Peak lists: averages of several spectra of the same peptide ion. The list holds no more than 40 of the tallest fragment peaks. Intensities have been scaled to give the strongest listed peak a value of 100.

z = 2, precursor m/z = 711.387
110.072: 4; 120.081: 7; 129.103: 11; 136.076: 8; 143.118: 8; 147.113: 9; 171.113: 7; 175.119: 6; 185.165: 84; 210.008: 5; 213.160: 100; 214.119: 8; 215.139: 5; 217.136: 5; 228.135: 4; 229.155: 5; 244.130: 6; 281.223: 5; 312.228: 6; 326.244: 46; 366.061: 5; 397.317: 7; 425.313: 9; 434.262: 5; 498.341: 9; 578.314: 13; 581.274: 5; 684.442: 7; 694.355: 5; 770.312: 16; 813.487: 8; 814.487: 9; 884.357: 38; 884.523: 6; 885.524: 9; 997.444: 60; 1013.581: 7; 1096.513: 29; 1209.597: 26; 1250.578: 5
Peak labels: 147.113 y1, 434.262 y4, 578.314 y6, 213.160 b2, 326.244 b3, 425.313 b4, 129.103 y1-H2O, 185.165 a2, 397.317 a4, 312.228 int(VLV)
Peptide matches:
* LVLVL(diox)NC(cam)GSSSLK | secure, 99%
Elemental formula: C60H108N16O21S
Calculated monoisotopic mass: 1420.7596 Da
Source protein: Acetate kinase (ackA, P0A6A3)
Taxon: Escherichia coli

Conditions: The material is from Escherichia coli. For these spectra the fragmentation method was HCD.